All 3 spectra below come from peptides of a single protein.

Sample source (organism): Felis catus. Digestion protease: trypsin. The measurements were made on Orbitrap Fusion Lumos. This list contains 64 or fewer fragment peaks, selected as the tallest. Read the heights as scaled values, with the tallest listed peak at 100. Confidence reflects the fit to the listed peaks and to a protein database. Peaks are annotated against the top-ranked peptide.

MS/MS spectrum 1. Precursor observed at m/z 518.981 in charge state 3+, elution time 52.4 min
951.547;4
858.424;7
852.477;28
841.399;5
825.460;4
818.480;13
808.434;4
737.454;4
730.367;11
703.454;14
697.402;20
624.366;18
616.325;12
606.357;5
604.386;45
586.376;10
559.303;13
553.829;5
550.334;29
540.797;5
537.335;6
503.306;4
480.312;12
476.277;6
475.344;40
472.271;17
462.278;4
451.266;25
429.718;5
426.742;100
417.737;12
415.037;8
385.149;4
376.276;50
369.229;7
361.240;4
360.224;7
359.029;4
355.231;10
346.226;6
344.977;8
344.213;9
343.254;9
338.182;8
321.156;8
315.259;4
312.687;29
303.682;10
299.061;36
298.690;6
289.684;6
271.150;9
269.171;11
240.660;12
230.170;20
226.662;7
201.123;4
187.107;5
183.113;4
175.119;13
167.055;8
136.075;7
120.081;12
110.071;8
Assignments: 376.28 -> y1 +K(+229.16), 475.34 -> y2 +V, 604.39 -> y3 +E, 703.45 -> y4 +V, 818.48 -> y5 +D, 343.25 -> b1 +(+229.16)-L, 480.31 -> b2 +H, 240.66 -> b2^2, 537.34 -> b3 +G, 269.17 -> b3^2, 624.37 -> b4 +S, 312.69 -> b4^2, 737.45 -> b5 +L, 369.23 -> b5^2, 852.48 -> b6 +D, 426.74 -> b6^2, 951.55 -> b7 +V, 476.28 -> b7^2, 540.80 -> b8^2 +E, 586.38 -> y3-18, 606.36 -> b4-18, 303.68 -> b4-18^2, 360.22 -> b5-18^2, 417.74 -> b6-18^2, 315.26 -> a1, 183.11 -> int SL-18, 201.12 -> int SL, 110.07 -> immonium H, 230.17 -> whole tag
ID: (+229.16)-LHGSLDVEVK(+229.16) (prob. 99%)

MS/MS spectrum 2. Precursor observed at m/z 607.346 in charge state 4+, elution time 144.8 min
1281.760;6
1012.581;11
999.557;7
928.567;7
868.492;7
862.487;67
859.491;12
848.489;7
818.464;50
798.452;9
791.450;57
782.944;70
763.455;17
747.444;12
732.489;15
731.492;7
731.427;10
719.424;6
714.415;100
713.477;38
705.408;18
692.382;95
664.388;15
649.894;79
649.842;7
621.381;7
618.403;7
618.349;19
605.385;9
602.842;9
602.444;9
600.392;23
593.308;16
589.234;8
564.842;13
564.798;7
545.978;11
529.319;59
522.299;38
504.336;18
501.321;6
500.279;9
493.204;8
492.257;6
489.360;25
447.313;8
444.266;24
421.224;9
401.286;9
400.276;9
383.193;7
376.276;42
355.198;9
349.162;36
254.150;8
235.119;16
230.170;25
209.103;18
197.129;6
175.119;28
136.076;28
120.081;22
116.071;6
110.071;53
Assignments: 175.12 -> y1 +R, 401.29 -> y3 +LL, 928.57 -> y7, 564.84 -> y9^2 +VT, 621.38 -> y10^2 +L, 649.89 -> y11^2 +G, 714.42 -> y12^2 +E, 782.94 -> y13^2 +H, 522.30 -> y13^3, 818.46 -> y14^2 +A, 545.98 -> y14^3, 400.28 -> b2 +(+229.16)-GL, 529.32 -> b3 +E, 692.38 -> b4 +Y, 791.45 -> b5 +V, 862.49 -> b6 +A, 500.28 -> b7^2 +H, 564.80 -> b8^2 +E, 593.31 -> b9^2 +G, 798.45 -> y6-17, 1012.58 -> y8-17, 1281.76 -> y11-17, 705.41 -> y12-18^2, 859.49 -> y15-17^2, 501.32 -> a3, 664.39 -> a4, 763.46 -> a5, 602.84 -> p-18^4, 209.10 -> int AH, 110.07 -> immonium H, 136.08 -> immonium Y, 230.17 -> whole tag
ID: (+229.16)-GLEYVAHEGLVTLREELLR (prob. 99%)

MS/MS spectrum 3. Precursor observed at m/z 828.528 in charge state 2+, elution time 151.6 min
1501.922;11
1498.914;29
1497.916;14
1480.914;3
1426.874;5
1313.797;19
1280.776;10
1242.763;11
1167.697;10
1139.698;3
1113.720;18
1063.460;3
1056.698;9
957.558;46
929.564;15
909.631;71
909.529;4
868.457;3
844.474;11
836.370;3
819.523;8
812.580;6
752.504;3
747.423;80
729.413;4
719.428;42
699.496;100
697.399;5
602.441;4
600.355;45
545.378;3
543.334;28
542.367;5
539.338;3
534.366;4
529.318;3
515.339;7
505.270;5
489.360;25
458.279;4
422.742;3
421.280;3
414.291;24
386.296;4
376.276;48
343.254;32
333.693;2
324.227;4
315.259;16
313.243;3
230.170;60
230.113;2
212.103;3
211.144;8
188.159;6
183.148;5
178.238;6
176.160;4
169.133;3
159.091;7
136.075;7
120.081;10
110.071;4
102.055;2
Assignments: 376.28 -> y1 +K(+229.16), 489.36 -> y2 +L, 602.44 -> y3 +L, 699.50 -> y4 +P, 812.58 -> y5 +L, 909.63 -> y6 +P, 1056.70 -> y7 +F, 1113.72 -> y8 +G, 1242.76 -> y9 +E, 1313.80 -> y10 +A, 343.25 -> b1 +(+229.16)-L, 414.29 -> b2 +A, 543.33 -> b3 +E, 600.36 -> b4 +G, 747.42 -> b5 +F, 844.47 -> b6 +P, 957.56 -> b7 +L, 1167.70 -> b9 +PL, 1280.78 -> b10 +L, 729.41 -> b5-18, 315.26 -> a1, 386.30 -> a2, 515.34 -> a3, 719.43 -> a5, 929.56 -> a7, 1139.70 -> a9, 819.52 -> p-18^2, 183.15 -> int PL-28, 211.14 -> int PL, 324.23 -> int LPL, 421.28 -> int PLPL, 534.37 -> int PLPLL, 102.06 -> immonium E, 120.08 -> immonium F, 230.17 -> whole tag
ID: (+229.16)-LAEGFPLPLLK(+229.16) (prob. 99%)

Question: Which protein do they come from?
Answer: Lipopolysaccharide-binding protein (LBP, A0ABI8A2Q5).

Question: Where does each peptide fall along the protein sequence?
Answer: GLEYVAHEGLVTLREELLR (38-56), LHGSLDVEVK (125-134), LAEGFPLPLLK (460-470).

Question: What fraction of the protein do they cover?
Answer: The sequence coverage is 40 of 497 residues, equal to 8%.